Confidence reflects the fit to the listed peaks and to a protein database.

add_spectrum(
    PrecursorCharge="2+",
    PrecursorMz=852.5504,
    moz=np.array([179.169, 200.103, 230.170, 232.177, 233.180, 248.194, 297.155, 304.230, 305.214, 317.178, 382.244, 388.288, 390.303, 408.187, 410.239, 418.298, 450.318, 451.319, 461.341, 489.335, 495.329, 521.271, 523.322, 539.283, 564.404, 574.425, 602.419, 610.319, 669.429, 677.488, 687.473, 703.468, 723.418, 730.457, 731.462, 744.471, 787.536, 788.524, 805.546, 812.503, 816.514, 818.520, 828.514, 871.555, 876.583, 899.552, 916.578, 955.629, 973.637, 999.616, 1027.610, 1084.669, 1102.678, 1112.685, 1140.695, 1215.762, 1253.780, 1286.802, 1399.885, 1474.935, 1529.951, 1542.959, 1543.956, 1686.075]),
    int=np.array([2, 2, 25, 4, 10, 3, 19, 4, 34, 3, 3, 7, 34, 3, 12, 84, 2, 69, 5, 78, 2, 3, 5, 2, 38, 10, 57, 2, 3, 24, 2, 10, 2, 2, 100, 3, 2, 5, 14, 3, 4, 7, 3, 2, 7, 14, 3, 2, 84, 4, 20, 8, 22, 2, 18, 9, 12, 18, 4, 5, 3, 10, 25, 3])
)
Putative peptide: [TMTpro]-IAIEPAQLLK[TMTpro] [secure]
Mods: a TMTpro tag on the N-terminus and a TMTpro tag on K10 | Error: +1.2 ppm | Intensity explained: 84% | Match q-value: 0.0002 | Protein's organism: Mus musculus | Order taken from the database: none
Interpreted peaks:
m/z 200.103: int. AQ
m/z 297.155: int. PAQ
m/z 305.214: tag ion
m/z 390.303: a1
m/z 410.239: int. PAQL
m/z 418.298: b1
m/z 451.319: y1
m/z 461.341: a2
m/z 489.335: b2
m/z 523.322: int. PAQLL
m/z 564.404: y2
m/z 574.425: a3
m/z 602.419: b3
m/z 677.488: y3
m/z 703.468: a4
m/z 731.462: b4
m/z 787.536: y4-H2O
m/z 788.524: y4-NH3
m/z 805.546: y4
m/z 828.514: b5
m/z 871.555: a6
m/z 876.583: y5
m/z 899.552: b6
m/z 973.637: y6
m/z 999.616: a7
m/z 1027.610: b7
m/z 1084.669: y7-H2O
m/z 1102.678: y7
m/z 1140.695: b8
m/z 1215.762: y8
m/z 1253.780: b9
m/z 1286.802: y9

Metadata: Organism of origin: Mus musculus. Sample details: strain: C57BL/6J; genotype: wild type; mixed in run: ages 6, 15, 24 and 30 months. Proteins were digested with trypsin. The instrument was Orbitrap Fusion Lumos.